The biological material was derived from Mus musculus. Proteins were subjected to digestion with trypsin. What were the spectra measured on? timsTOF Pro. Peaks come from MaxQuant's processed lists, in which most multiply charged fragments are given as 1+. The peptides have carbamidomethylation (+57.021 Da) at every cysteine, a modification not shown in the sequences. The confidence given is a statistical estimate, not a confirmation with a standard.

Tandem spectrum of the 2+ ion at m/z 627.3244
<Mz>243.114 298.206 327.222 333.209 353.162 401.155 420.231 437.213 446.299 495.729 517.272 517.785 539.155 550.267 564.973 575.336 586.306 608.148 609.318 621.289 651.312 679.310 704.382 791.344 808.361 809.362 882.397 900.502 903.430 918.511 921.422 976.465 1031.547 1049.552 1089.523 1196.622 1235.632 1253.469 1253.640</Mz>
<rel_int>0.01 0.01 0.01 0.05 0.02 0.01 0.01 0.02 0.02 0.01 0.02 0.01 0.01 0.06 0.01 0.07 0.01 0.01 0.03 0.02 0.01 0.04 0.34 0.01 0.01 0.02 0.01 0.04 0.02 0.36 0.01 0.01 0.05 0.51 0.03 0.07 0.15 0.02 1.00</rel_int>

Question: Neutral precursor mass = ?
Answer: Applying (m/z − 1.00728) × 2 yields 1252.634 Da.

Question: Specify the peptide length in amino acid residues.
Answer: Length: 10 residues.

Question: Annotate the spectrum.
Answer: 333.209 is y3, 446.299 is y4, 495.729 is b8-18^2, 550.267 is b4, 575.336 is y5, 586.306 is int K(hib)EEL, 651.312 is a5, 679.310 is b5, 704.382 is y6, 808.361 is b6, 900.502 is y7-18, 903.430 is b7-18, 918.511 is y7, 1031.547 is y8-18, 1049.552 is y8, 1089.523 is b9-18, 1196.622 is y9, 1253.640 is precursor

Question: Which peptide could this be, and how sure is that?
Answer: GFMK(hib)EELSVK - good

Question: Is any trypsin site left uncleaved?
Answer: None.

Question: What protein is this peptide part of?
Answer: Cystathionine beta-synthase (Cbs, Q91WT9), residues 392 to 401.